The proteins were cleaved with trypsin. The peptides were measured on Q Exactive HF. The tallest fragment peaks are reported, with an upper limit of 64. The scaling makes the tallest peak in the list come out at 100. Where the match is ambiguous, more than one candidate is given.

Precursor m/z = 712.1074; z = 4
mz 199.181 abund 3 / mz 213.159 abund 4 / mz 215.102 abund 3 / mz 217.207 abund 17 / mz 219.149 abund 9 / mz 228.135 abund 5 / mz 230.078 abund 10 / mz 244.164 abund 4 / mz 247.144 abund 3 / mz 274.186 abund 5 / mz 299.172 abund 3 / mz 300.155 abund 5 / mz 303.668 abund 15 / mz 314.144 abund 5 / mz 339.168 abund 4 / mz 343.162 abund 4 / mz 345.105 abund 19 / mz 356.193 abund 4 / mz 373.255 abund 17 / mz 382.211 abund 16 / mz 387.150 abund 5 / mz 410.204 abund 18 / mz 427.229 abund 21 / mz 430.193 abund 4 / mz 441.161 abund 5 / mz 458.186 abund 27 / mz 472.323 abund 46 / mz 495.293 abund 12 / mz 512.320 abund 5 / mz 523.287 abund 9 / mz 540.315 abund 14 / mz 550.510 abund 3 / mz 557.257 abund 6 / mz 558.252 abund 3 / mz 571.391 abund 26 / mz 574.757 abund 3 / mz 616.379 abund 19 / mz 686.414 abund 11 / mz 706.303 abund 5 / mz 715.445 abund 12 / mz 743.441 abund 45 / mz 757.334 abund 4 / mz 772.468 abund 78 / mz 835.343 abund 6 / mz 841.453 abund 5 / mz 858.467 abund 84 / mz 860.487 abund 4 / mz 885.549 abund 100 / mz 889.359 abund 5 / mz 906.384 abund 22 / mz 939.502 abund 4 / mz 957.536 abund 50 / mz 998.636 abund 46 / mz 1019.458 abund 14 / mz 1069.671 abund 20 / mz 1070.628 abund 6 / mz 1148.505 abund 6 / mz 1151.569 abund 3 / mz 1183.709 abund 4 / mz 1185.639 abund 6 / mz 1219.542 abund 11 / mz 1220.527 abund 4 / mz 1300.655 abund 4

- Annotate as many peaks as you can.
  274.186: y2 | 373.255: y3 | 472.323: y4 | 571.391: y5 | 686.414: y6 | 743.441: y7 | 858.467: y8 | 957.536: y9 | 1070.628: y10 | 1185.639: y11 | 1300.655: y12 | 247.144: b2 | 706.303: b6 | 835.343: b7 | 906.384: b8 | 1019.458: b9 | 1148.505: b10 | 1219.542: b11 | 889.359: b8-NH3 | 219.149: a2 | 213.159: internal-VL | 215.102: internal-VD | 228.135: internal-LN | 230.078: internal-ND | 300.155: internal-EAV | 343.162: internal-LND | 345.105: internal-NDD | 387.150: internal-VDGD | 458.186: internal-LNDD

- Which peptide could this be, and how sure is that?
  VFNSEEEAIEAVLNDDIVDGDVVVVR (firm, 99%)
Further peaks fit a co-eluting peptide: LGANAILGVSIAVAR [z=2] - 356.193: b4 | 427.229: b5 | 540.315: b6 | 616.379: y6 | 715.445: y7 | 772.468: y8 | 885.549: y9 | 998.636: y10 | 1069.671: y11 | 1183.709: y12